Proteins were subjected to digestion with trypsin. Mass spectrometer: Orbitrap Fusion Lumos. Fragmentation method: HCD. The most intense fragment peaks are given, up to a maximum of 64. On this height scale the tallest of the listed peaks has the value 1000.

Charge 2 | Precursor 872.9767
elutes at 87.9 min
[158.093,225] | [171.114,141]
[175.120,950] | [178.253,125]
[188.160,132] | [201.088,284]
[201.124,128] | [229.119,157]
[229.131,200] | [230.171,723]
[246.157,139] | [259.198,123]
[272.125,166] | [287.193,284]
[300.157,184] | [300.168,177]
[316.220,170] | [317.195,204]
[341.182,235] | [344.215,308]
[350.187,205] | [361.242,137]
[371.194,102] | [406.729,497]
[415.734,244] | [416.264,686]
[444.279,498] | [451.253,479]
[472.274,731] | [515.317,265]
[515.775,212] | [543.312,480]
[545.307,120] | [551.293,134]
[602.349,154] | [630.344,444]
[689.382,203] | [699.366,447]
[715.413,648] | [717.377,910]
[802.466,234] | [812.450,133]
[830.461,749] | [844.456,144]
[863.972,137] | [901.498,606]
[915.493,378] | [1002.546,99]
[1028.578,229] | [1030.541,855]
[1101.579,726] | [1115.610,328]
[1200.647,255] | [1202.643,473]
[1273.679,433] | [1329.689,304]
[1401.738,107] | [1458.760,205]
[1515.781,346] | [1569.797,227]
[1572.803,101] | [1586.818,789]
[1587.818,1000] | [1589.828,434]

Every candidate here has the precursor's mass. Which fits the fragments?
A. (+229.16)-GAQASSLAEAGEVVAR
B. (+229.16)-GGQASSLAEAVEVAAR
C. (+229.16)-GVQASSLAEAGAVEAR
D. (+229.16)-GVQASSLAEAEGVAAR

B.

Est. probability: 0.99
Ion assignments: 175.120 [y_1], 717.377 [b_6], 1030.541 [b_9], 830.461 [b_7], 472.274 [b_3], 1101.579 [b_10], 230.171 [cleaved tag], 416.264 [y_4], 715.413 [y_7], 901.498 [b_8], 444.279 [a_3], 543.312 [b_4], 1202.643 [y_12], 699.366 [b_6-H2O], 630.344 [b_5], 1273.679 [y_13], 915.493 [y_9], 1115.610 [y_11], 344.215 [b_2], 1329.689 [b_12], 287.193 [b_1], 201.088 [internal-AE], 515.317 [a_4], 1200.647 [b_11], 802.466 [a_7], 1028.578 [y_10], 158.093 [y_1-NH3], 1458.760 [y_15], 317.195 [y_3], 689.382 [a_6], 229.131 [y_2-NH3], 300.157 [internal-EAV], 300.168 [y_3-NH3], 316.220 [a_2], 272.125 [internal-AEA], 229.119 [internal-VE], 602.349 [a_5], 844.456 [y_8], 171.114 [internal-AV], 246.157 [y_2], 863.972 [precursor-H2O(2+)], 812.450 [b_7-H2O], 201.124 [internal-SL], 259.198 [a_1], 545.307 [y_5], 1401.738 [y_14], 371.194 [internal-AEAV], 1002.546 [a_9]